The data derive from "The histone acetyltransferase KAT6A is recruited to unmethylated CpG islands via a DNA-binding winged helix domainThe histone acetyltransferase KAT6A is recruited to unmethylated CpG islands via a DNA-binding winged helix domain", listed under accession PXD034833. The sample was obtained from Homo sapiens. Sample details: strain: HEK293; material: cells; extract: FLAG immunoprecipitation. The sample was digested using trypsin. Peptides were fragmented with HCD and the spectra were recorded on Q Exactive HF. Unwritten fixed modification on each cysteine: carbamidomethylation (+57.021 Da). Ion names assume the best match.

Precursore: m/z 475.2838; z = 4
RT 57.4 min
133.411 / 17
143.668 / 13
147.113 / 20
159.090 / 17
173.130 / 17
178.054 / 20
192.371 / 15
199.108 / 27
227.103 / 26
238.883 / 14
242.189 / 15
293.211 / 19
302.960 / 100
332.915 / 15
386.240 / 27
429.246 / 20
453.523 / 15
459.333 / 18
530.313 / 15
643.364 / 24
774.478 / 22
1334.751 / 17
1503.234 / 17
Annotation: 147.113 [y1], 459.333 [y4], 774.478 [y7], 530.313 [y9(2+)], 643.364 [y11(2+)], 429.246 [y11(3+)], 386.240 [b4], 159.090 [immonium W]
Top candidate: SGKLKVPEWVDTVKLAK, good, 90%
PTMs: none
Calculated monoisotopic mass: 1897.1037 Da
Intensity explained: 32%
Backbone bonds with an ion: 6 of 16
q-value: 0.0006
Protein's organism: Homo sapiens
Order not fixed by the main ion series: S1-L4, K5-V6, P7-E8, W9-V10, D11-V13, K14-A16